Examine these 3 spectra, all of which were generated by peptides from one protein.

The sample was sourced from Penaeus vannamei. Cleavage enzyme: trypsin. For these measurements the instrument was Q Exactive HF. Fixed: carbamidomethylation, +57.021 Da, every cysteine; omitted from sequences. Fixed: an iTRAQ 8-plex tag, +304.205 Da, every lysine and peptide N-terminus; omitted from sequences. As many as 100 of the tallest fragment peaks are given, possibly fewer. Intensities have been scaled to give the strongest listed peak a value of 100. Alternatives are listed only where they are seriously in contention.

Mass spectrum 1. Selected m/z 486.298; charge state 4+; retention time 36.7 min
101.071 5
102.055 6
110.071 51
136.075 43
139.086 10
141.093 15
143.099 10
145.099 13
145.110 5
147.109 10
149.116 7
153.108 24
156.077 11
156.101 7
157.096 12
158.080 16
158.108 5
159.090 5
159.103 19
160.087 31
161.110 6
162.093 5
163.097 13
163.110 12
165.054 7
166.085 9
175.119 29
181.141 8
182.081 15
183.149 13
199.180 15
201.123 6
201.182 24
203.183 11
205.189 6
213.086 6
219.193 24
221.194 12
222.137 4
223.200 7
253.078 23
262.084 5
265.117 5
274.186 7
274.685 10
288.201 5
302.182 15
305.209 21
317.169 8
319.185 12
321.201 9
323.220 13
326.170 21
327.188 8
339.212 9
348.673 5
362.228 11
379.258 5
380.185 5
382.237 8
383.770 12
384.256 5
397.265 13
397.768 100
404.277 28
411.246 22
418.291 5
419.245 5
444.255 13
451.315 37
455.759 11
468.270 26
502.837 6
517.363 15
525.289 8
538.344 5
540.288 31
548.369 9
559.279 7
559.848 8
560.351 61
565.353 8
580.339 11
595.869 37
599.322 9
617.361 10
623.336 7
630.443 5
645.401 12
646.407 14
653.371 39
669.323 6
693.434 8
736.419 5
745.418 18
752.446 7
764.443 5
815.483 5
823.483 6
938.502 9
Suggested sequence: GKPIDAVIEHVR
Probability: 99%
Peaks accounted for: b2^2 (397.768), b5^2 (560.351), Imm-H (110.071), y5 (653.371), b6^2 (595.869), y4 (540.288), y1 (175.119), y3 (411.246), PID internal (326.170), b7^2 (645.401), b1 (362.228), y8 (938.502), y5^2 (327.188), b8-17^2 (693.434), y2 (274.186), y6 (752.446), Imm-E (102.055), b4^2 (502.837), y7 (823.483)

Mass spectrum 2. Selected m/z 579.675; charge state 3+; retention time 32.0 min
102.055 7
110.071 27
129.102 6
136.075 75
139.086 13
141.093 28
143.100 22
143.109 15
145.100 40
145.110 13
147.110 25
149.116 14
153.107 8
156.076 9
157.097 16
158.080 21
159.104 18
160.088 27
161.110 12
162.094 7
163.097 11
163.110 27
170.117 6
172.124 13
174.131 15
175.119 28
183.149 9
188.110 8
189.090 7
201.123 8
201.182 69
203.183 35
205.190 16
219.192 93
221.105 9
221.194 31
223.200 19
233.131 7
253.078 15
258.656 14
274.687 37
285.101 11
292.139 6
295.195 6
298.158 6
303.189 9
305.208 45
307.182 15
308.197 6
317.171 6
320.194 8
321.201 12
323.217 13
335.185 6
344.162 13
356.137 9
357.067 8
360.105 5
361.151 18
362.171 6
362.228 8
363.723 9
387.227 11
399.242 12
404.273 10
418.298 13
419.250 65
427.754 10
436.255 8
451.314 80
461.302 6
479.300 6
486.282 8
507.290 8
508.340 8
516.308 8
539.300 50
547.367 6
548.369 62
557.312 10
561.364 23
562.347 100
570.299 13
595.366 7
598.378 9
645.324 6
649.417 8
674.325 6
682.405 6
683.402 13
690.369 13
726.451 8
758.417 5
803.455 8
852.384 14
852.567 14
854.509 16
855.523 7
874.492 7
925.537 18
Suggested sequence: NPPLAGAYTPK
Probability: 99%
Peaks accounted for: y1 (451.314), Imm-Y (136.075), b1 (419.250), y2 (548.369), y2^2 (274.687), b7 (925.537), b6 (854.509), YTP-18 internal (344.162), b2 (516.308), PPLAGA internal (507.290), b4 (726.451), PPLAG internal (436.255), y3 (649.417), YTP internal (362.171), PPL internal (308.197)

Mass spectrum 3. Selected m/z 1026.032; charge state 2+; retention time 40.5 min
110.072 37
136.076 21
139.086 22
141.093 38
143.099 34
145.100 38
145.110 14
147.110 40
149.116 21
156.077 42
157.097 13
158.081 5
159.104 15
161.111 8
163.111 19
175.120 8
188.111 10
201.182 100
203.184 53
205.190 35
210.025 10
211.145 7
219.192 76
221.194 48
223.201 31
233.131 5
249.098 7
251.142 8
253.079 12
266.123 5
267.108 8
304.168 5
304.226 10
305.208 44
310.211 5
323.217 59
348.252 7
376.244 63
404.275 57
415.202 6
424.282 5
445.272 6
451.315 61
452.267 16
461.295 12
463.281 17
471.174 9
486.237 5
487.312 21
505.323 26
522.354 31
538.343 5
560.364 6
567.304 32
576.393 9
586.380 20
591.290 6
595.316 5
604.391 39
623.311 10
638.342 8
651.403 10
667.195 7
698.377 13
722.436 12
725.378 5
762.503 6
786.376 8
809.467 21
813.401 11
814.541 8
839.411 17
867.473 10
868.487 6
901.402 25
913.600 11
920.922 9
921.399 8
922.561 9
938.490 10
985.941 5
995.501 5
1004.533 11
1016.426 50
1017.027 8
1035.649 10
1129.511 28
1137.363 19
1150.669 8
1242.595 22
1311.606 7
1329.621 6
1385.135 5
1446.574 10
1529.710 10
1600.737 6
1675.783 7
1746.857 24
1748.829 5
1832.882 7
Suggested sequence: ASCYDDLLSAEAK
Probability: 99%
Peaks accounted for: b1 (376.244), y1 (451.315), b6 (1016.426), y2 (522.354), b7 (1129.511), y2-17 (505.323), b5 (901.402), b8 (1242.595), Imm-Y (136.076), y5 (809.467), b2 (463.281), y4 (722.436), b3 (623.311), b11 (1529.710), y3 (651.403), y7 (1035.649), y6 (922.561), y8 (1150.669), prec-18^2 (1017.027), b4 (786.376), b9-18 (1311.606), a1 (348.252), b2-18 (445.272), b12 (1600.737), b9 (1329.621), a3 (595.316)

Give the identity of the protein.
Staphylococcal nuclease domain-containing protein 1 (C7M84_008091, A0A423TAD8).

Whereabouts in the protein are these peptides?
GKPIDAVIEHVR (183-194), ASCYDDLLSAEAK (462-474), NPPLAGAYTPK (1040-1050).

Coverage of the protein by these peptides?
36 of the 1226 residues, or 3%.